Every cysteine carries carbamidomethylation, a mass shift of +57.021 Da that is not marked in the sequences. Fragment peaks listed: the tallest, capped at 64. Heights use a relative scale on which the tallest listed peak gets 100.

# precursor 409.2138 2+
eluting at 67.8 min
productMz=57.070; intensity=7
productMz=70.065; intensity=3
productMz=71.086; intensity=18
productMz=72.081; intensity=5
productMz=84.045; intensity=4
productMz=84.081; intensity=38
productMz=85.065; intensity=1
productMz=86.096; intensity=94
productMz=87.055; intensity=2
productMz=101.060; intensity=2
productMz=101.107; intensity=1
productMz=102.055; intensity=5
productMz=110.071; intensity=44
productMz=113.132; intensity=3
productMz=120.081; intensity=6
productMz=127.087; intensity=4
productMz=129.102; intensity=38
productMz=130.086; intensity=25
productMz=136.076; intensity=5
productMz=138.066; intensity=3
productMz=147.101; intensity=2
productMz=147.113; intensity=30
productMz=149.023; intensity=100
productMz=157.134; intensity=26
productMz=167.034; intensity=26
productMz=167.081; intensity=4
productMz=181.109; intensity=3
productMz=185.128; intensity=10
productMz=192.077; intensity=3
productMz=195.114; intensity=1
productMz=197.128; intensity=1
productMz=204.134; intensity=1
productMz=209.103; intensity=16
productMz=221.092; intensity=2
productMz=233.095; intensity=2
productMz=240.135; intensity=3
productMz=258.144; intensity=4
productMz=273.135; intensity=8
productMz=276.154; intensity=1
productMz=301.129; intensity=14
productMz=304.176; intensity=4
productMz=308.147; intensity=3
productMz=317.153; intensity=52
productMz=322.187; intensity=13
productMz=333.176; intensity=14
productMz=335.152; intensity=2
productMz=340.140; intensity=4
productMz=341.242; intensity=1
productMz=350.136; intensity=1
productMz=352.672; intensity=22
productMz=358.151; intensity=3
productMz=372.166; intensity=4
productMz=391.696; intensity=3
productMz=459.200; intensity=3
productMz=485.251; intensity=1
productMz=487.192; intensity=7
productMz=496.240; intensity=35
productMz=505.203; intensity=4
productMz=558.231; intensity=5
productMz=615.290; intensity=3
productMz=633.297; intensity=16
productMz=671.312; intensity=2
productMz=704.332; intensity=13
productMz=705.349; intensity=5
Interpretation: LAHYGEK, near certain, 99%
Formula: C37H56N10O11; Bonds covered: 6 of 6; Protein match: Ribonuclease J (rnj, P56185); Position in protein: 315-321; Neutral mass: 816.413 Da
Ions assigned: 147.113 y1 +K | 276.154 y2 +E | 333.176 y3 +G | 496.240 y4 +Y | 633.297 y5 +H | 317.153 y5^2 | 704.332 y6 +A | 352.672 y6^2 | 185.128 b2 +LA | 322.187 b3 +H | 485.251 b4 +Y | 671.312 b6 +GE | 129.102 y1-H2O | 130.086 y1-NH3 | 258.144 y2-H2O | 615.290 y5-H2O | 308.147 y5-H2O^2 | 304.176 b3-H2O | 157.134 a2 | 181.109 internal AH-CO | 209.103 internal AH | 221.092 internal YG | 273.135 internal HY-CO | 301.129 internal HY | 350.136 internal YGE | 358.151 internal HYG | 372.166 internal AHY | 487.192 internal HYGE | 84.045 immonium E-H2O | 84.081 immonium K-NH3 | 86.096 immonium L/I | 101.107 immonium K | 102.055 immonium E | 110.071 immonium H | 136.076 immonium Y

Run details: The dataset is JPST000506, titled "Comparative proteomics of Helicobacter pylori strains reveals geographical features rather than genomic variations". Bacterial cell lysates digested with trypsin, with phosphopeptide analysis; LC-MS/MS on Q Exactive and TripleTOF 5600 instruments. Experimental condition: organism: Helicobacter pylori. Cleaved with trypsin.